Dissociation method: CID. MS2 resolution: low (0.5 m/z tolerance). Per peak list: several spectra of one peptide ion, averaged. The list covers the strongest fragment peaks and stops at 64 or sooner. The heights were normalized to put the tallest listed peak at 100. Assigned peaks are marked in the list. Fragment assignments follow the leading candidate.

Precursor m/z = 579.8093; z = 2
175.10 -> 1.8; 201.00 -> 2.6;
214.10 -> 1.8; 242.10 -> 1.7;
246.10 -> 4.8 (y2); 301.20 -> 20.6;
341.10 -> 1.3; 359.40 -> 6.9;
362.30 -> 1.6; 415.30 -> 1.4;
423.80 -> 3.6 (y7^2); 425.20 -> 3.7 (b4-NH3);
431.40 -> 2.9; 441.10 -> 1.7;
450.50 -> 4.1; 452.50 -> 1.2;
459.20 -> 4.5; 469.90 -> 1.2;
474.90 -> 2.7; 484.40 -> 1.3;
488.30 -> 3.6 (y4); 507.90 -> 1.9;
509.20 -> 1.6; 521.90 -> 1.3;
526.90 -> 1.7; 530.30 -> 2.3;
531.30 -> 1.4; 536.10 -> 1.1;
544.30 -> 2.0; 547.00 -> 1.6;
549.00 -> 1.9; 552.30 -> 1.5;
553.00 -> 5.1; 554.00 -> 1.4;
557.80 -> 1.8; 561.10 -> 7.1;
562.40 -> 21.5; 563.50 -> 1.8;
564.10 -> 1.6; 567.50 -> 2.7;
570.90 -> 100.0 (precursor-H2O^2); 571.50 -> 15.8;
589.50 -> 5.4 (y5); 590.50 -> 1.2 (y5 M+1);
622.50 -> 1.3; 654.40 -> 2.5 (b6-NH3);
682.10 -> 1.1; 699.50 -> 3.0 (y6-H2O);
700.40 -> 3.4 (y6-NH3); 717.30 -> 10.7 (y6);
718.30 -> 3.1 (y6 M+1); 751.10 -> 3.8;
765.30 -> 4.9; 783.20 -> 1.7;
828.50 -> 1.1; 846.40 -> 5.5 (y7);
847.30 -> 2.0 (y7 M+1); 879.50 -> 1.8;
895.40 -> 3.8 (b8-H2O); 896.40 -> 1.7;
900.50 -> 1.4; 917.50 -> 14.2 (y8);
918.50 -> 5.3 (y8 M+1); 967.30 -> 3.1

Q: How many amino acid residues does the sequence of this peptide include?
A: It contains 10 residues.

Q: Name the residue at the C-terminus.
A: R, arginine.

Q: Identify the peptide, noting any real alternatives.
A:
1. QIAEQTEIAR (secure, 99%)

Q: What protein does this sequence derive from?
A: Vacuolar-sorting protein snf7 (snf7, Q9P7F7), residues 41 to 50.

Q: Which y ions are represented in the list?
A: y2, y4, y5, y6, y7 and y8.

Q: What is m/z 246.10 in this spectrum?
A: Peak at m/z 246.10, assigned y2: the last 2 residues (AR), charge 1+.